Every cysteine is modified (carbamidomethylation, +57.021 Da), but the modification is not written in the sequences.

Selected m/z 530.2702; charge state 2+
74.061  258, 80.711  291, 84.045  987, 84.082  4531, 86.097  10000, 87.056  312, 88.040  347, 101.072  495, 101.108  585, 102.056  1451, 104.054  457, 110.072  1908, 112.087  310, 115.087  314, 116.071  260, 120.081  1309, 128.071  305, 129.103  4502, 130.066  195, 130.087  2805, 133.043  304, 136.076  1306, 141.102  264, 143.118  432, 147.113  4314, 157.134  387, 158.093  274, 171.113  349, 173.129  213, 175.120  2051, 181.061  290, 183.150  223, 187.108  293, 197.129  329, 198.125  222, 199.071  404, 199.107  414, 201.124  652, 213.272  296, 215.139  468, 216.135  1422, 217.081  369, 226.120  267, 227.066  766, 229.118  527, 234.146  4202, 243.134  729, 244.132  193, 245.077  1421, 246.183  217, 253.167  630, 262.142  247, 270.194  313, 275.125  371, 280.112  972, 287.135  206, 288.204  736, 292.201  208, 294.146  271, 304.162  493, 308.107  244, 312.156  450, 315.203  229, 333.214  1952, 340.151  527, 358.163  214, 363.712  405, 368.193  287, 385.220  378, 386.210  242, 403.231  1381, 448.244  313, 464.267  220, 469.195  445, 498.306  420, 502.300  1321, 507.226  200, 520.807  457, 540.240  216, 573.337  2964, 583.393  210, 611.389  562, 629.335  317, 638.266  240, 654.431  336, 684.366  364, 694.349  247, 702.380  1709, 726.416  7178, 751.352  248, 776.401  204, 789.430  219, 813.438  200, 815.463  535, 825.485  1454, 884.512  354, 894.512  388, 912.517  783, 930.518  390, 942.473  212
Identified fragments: 175.120: y1 +R | 304.162: y2 +E | 403.231: y3 +V | 502.300: y4 +V | 573.337: y5 +A | 702.380: y6 +E | 815.463: y7 +L | 245.077: b2 +ED | 358.163: b3 +L | 158.093: y1-NH3 | 287.135: y2-NH3 | 385.220: y3-H2O | 684.366: y6-H2O | 227.066: b2-H2O | 340.151: b3-H2O | 469.195: b4-H2O | 102.056: a1 | 217.081: a2 | 84.045: imm(E-H2O) | 86.097: imm(L/I) | 88.040: imm(D) | 112.087: imm(R-NH3)
Hits:
1) EDLEAVVER | secure
Modifications: none | Monoisotopic mass: 1058.5244 Da | Mass error: +1.4 ppm | Share of listed intensity explained: 32% | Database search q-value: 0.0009 | Organism: Homo sapiens | Measured neutral mass: 1058.526 Da | Residues whose order the peaks leave open: E1-D2

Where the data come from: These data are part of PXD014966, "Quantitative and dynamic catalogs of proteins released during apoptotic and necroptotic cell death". The material is from Homo sapiens. Urea denaturation and sonication, DTT reduction, iodoacetamide alkylation, LysC/trypsin overnight digestion, C18 StageTip cleanup; label-free LC-MS/MS on Orbitrap instruments. Sample conditions: time: 7 h; method: label-free. Proteins were digested with trypsin. MS/MS fragmentation: HCD.